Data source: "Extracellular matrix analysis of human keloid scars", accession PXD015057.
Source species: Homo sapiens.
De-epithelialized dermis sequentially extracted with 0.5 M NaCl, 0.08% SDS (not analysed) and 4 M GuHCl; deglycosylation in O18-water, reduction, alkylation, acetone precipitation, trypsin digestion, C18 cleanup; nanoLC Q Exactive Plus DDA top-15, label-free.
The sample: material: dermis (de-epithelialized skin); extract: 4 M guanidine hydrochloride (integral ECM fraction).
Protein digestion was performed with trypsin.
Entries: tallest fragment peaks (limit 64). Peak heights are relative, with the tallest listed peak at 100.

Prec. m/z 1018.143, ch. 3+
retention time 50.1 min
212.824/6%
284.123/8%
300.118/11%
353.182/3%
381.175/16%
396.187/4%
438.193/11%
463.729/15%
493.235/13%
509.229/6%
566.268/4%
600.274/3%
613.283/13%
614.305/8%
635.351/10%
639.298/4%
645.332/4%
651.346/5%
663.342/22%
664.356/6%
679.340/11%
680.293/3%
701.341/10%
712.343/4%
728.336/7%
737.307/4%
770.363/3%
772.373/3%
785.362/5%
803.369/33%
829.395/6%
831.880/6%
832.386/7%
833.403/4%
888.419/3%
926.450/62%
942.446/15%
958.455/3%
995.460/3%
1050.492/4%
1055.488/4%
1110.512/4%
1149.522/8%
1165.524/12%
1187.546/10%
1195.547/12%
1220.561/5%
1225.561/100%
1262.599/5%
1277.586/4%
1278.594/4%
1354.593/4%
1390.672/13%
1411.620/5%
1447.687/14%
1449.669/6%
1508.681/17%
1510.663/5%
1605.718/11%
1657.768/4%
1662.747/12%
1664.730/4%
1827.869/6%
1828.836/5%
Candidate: GLP[+15.9949]GPPGAP[+15.9949]GPQGFQGPPGEP[+15.9949]GEPGASGPMGPR (doubtful)
Observed mass: 3051.407 Da
Fragment matches: 284.123 -> internal PGE, 300.118 -> internal GEP[+15.9949], 381.175 -> internal PPGE, 396.187 -> internal P[+15.9949]GPQ, 463.729 -> y10²⁺, 493.235 -> internal P[+15.9949]GPPGA, 600.274 -> internal P[+15.9949]GPQGF, 613.283 -> y13²⁺, 614.305 -> y6, 635.351 -> a8, 645.332 -> b8-H2O, 663.342 -> b8, 701.341 -> y7, 772.373 -> y8, 803.369 -> y17²⁺, 829.395 -> y9, 831.880 -> y18²⁺, 832.386 -> y18²⁺ iso1, 833.403 -> b10, 926.450 -> y10, 1055.488 -> y11, 1110.512 -> y23²⁺, 1195.547 -> y25²⁺, 1225.561 -> y13, 1262.599 -> b14, 1354.593 -> y14, 1390.672 -> b15, 1411.620 -> y15, 1447.687 -> b16, 1508.681 -> y16, 1605.718 -> y17, 1662.747 -> y18, 1827.869 -> b20